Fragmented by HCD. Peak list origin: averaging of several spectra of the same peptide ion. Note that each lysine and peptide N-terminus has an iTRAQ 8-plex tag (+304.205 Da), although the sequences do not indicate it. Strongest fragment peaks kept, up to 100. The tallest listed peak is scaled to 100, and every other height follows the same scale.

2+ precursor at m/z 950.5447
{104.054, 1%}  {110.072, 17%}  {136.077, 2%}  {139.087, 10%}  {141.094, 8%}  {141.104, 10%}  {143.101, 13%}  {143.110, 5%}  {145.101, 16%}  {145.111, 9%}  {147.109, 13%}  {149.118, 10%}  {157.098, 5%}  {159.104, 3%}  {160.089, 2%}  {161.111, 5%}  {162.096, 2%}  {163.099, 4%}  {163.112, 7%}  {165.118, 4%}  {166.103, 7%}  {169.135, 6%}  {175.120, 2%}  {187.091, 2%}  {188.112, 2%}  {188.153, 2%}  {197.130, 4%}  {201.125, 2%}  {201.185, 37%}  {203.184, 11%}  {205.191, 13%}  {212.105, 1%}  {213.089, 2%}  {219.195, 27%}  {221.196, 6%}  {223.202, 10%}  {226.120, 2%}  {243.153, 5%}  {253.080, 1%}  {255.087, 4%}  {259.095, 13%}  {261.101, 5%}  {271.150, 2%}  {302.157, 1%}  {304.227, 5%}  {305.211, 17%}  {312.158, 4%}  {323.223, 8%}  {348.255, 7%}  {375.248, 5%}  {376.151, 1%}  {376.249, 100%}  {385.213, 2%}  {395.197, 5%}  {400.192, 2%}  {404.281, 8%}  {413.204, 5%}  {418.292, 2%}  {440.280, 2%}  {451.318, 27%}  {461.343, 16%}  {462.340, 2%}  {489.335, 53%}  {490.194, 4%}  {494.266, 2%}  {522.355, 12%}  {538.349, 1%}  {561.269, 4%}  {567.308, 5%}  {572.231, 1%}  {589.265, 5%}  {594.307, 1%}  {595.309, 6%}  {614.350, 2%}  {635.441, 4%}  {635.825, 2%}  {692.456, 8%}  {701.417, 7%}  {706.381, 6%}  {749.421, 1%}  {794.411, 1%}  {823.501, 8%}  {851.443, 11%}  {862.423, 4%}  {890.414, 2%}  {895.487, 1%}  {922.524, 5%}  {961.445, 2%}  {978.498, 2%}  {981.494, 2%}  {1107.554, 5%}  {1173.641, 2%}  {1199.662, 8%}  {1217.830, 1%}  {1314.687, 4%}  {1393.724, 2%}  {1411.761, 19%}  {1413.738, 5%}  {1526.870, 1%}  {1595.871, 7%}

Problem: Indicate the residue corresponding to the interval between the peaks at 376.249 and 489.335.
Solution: The step is 113.086; leucine or isoleucine (L/I) has residue mass 113.084 and matches it.

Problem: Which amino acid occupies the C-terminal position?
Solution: Lysine (K).

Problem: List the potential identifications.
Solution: {"AIPN(+0.98)YNVMGLAK": "almost certain"}

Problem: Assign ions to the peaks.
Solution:
376.249: b1
489.335: b2
451.318: y1
1411.761: y10
305.211: intact tag
461.343: a2
522.355: y2
1199.662: y8
823.501: y5
692.456: y4
701.417: b4
348.255: a1
706.381: y10(2+)
589.265: internal PN(+0.98)YNV
1314.687: y9
635.441: y3
490.194: internal PN(+0.98)YN
462.340: a2+i
136.077: immonium Y
376.151: internal PN(+0.98)Y
302.157: internal MGL
104.054: immonium M

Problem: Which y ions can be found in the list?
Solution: y1, y2, y3, y4, y5, y8, y9 and y10.